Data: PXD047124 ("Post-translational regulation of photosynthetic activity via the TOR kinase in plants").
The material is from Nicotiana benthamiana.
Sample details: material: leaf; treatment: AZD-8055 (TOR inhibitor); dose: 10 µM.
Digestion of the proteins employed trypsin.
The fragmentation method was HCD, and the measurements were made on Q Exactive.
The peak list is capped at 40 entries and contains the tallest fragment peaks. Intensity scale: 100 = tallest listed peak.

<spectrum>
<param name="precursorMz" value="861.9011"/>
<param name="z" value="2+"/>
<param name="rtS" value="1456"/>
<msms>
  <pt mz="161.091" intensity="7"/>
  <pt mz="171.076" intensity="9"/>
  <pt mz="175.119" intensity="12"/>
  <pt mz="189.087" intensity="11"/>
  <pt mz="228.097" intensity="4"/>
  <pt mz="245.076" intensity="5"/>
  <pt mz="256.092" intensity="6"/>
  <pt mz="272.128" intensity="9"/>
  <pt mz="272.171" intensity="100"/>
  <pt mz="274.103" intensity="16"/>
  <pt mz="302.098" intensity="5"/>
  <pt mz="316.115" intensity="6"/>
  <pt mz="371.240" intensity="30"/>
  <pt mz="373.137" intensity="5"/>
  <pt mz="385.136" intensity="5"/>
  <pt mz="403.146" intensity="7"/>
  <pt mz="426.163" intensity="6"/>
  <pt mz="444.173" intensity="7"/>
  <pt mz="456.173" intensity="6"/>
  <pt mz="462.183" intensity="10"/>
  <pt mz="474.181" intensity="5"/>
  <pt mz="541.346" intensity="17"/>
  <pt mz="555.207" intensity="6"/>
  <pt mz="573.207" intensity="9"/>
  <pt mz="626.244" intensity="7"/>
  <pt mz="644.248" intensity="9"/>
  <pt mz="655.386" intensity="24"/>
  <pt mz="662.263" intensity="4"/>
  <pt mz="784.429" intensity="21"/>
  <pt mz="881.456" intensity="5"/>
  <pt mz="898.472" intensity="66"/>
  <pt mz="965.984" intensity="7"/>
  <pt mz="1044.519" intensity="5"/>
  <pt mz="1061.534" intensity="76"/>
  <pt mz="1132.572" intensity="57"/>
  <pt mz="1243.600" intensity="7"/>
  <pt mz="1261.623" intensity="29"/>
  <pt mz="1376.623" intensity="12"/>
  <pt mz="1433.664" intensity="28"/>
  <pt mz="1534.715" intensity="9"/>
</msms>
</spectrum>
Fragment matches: y1 = 175.119 | y2 = 272.171 | y3 = 371.240 | y5 = 541.346 | y6 = 655.386 | y7 = 784.429 | y8 = 898.472 | y9 = 1061.534 | y10 = 1132.572 | y11 = 1261.623 | y13 = 1433.664 | y14 = 1534.715 | b2 = 189.087 | b5 = 462.183 | b7 = 662.263 | y8-NH3 = 881.456 | y9-NH3 = 1044.519 | y11-H2O = 1243.600 | b2-H2O = 171.076 | b5-H2O = 444.173 | b6-H2O = 573.207 | b7-H2O = 644.248 | a2 = 161.091 | internal DE = 245.076 | internal TGD-H2O = 256.092 | internal TGD = 274.103 | internal GDE = 302.098 | internal DEA = 316.115 | internal GDEA = 373.137 | internal TGDE = 403.146
Proposed sequence: TSTGDEAYNENGLVPR
Confidence: 99%
PTMs: none; Molecular formula: C71H111N21O29; Theoretical neutral mass: 1721.7857 Da; Explained intensity: 90%; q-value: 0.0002; Measured neutral mass: 1721.788 Da; Order taken from the database: T1-S2, G4-D5, G12-L13